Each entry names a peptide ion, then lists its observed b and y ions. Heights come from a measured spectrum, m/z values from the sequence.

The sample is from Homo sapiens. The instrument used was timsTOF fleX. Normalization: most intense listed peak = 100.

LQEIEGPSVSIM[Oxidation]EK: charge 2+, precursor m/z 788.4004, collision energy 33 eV
670.341=100 = b6
613.319=73 = b5
536.275=61 = y4
242.150=57 = b2
371.193=56 = b3
1092.524=55 = y10
623.307=52 = y5
484.277=51 = b4
963.482=38 = y9
906.460=33 = y8
1205.608=28 = y11

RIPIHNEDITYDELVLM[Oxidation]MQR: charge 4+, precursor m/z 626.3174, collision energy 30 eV
734.365=100 = b12++
798.886=72 = b13++
694.337=58 = y5
397.207=42 = y6++
488.254=38 = b8++
731.431=38 = b6
676.852=35 = b11++
855.428=33 = b14++
1035.533=32 = y8
581.253=30 = y4
1150.559=30 = y9
975.501=22 = b8
434.218=17 = y3
793.406=13 = y6
1088.585=6 = b9

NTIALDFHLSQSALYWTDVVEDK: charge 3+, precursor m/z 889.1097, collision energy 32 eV
756.396=100 = b14++
699.854=78 = b13++
991.473=52 = y8
837.928=47 = b15++
391.182=46 = y3
664.336=46 = b12++
1039.005=44 = b18++
513.303=43 = b5
628.330=43 = b6
805.394=42 = y7
930.968=40 = b16++
1260.108=38 = b22++
490.251=33 = y4
1425.690=33 = y12
577.772=30 = y9++
589.319=30 = y5
704.346=30 = y6
1077.013=29 = y18++
1154.536=29 = y9
1267.620=25 = y10
1169.073=22 = y20++
1225.616=22 = y21++
1112.573=21 = b10
400.219=17 = b4
456.732=16 = b8++
981.491=16 = b17++
912.457=12 = b8
1025.542=6 = b9
1138.073=6 = b20++

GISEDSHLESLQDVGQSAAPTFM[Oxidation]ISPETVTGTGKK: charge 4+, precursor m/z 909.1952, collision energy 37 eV
1062.536=100 = y21++
968.432=79 = b9
648.807=70 = b12++
969.996=67 = y19++
927.429=64 = b18++
1217.674=62 = y12
509.282=60 = y10++
1017.557=59 = y10
890.961=57 = y17++
1034.025=56 = y20++
726.305=55 = b7
848.395=55 = b16++
891.911=54 = b17++
755.855=51 = b14++
1169.583=51 = y23++
1112.070=50 = y22++
926.480=47 = y18++
855.443=46 = y16++
552.798=45 = y11++
490.298=44 = y5
1135.532=43 = b22++
528.236=42 = b10++
791.462=42 = y8
784.365=41 = b15++
1011.474=41 = b20++
1309.108=36 = b25++
839.389=35 = b8
1104.589=35 = y11
706.320=34 = b13++
962.948=33 = b19++
1168.548=33 = b11
1265.592=28 = b24++
1411.634=27 = b13
433.277=24 = y4
690.414=21 = y7
1510.702=21 = b14
1296.607=20 = b12
1055.464=16 = b10
1601.248=7 = b31++

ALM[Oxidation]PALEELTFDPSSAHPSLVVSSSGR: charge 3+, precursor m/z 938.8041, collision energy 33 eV
1242.124=100 = y24++
500.254=79 = b5
972.495=77 = y19++
791.895=67 = y16++
915.953=59 = y18++
1037.016=53 = y20++
1158.079=50 = y22++
332.164=44 = b3
1101.537=44 = y21++
734.381=41 = y15++
865.429=30 = y17++
613.338=24 = b6
1085.555=23 = b10
871.423=21 = b8
988.542=21 = y10
742.380=19 = b7
984.507=17 = b9
1315.642=9 = y25++

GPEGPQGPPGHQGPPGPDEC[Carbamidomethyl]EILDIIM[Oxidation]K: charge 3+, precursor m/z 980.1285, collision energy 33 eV
1328.131=100 = y25++
1210.035=84 = b24++
724.339=75 = b16++
623.278=74 = b7
964.461=66 = y17++
520.316=65 = y4
1152.521=59 = b23++
1323.119=57 = b26++
1187.064=55 = y22++
1011.464=52 = b11
635.343=51 = y5
900.431=50 = y16++
871.921=45 = y15++
407.232=43 = y3
720.331=43 = b8
817.384=41 = b9
566.257=26 = b6
1095.979=20 = b22++

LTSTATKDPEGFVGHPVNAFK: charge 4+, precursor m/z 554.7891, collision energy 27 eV
675.382=100 = y6
699.862=100 = y13++
484.769=84 = y9++
586.814=79 = y11++
435.235=72 = y8++
1001.505=59 = y19++
757.375=58 = y14++
771.383=55 = b15++
907.465=48 = y17++
871.947=47 = y16++
821.423=46 = y15++
869.463=45 = y8
479.261=45 = y4
403.219=43 = b4
869.444=30 = b17++
406.724=29 = y7++
578.330=29 = y5
651.336=28 = y12++
812.441=26 = y7
365.218=21 = y3
818.425=20 = b8
1035.518=16 = b20++
968.531=6 = y9
1115.600=6 = y10

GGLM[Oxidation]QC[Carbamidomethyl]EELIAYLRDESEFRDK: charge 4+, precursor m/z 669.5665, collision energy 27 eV
821.415=100 = y13++
647.823=90 = y10++
764.873=88 = y12++
942.479=69 = y15++
391.196=63 = y6++
921.344=58 = b8
663.259=57 = b6
503.228=55 = b5
877.957=51 = y14++
729.355=49 = y11++
1034.428=43 = b9
375.170=26 = b4
781.384=10 = y6

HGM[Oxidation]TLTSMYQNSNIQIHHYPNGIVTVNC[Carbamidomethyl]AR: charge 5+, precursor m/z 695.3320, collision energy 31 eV
583.752=100 = b10++
619.298=57 = y5
657.302=51 = b6
720.346=50 = y6
406.187=42 = y3
556.255=42 = b5
744.334=34 = b7
875.375=34 = b8
443.171=32 = b4
1166.497=24 = b10
819.414=24 = y7
819.402=21 = y14++
989.520=19 = y9
520.230=17 = y4

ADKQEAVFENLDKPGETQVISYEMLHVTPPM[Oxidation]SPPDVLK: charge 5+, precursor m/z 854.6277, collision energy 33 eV
755.430=100 = y7
742.373=77 = b7
509.746=68 = b9++
793.396=68 = b14++
680.823=65 = b12++
548.789=63 = y10++
717.376=61 = y13++
566.767=58 = b10++
1107.058=52 = b20++
1018.484=51 = b9
1050.516=49 = b19++
1029.008=47 = y18++
1085.550=47 = y19++
1150.574=44 = b21++
500.263=43 = y9++
1000.982=43 = b18++
445.224=42 = b8++
334.703=39 = y6++
623.309=39 = b11++
643.305=39 = b6
903.960=37 = y16++
839.439=34 = y15++
773.919=32 = y14++
886.429=32 = b16++
1135.084=32 = y20++
889.441=31 = b8
902.465=31 = y8
668.398=30 = y6
1487.219=30 = b26++
1132.527=24 = b10
936.952=23 = b17++
1245.611=20 = b11
999.518=20 = y9
744.870=19 = b13++
1197.618=15 = y11
985.492=15 = y17++
571.345=14 = y5
1096.571=13 = y10